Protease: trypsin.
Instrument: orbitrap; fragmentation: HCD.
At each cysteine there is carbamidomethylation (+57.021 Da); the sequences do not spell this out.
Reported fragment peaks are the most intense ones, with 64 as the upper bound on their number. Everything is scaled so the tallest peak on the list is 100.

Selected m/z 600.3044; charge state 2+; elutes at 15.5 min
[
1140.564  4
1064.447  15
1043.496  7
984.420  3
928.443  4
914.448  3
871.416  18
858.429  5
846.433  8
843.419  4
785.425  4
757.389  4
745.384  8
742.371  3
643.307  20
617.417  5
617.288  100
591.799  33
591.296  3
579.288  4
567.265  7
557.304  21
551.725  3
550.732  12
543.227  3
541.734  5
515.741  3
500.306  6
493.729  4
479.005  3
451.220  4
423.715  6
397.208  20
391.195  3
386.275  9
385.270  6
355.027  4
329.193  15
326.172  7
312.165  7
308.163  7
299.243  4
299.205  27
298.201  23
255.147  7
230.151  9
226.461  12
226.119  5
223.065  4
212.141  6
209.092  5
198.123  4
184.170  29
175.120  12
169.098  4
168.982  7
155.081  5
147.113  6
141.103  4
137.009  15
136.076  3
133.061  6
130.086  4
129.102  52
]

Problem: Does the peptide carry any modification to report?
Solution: None.

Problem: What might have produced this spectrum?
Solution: REELDVEGPR - secure

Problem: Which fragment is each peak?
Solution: 175.120 = y1 | 329.193 = y3 | 557.304 = y5 | 785.425 = y7 | 914.448 = y8 | 1043.496 = y9 | 643.307 = b5 | 742.371 = b6 | 871.416 = b7 | 928.443 = b8 | 255.147 = y2-NH3 | 312.165 = y3-NH3 | 843.419 = a7 | 591.296 = prec-H2O^2 | 591.799 = prec-NH3^2

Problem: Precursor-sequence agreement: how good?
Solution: Since the calculated m/z is 600.3044, the error works out to 0.0 ppm.

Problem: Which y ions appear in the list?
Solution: y1, y3, y5, y7, y8 and y9.

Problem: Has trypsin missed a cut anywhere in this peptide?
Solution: 1, namely after R1.

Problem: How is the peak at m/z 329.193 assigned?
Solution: Ion: y3. m/z: 329.193. Corresponds to the last 3 residues (GPR), charge 1+.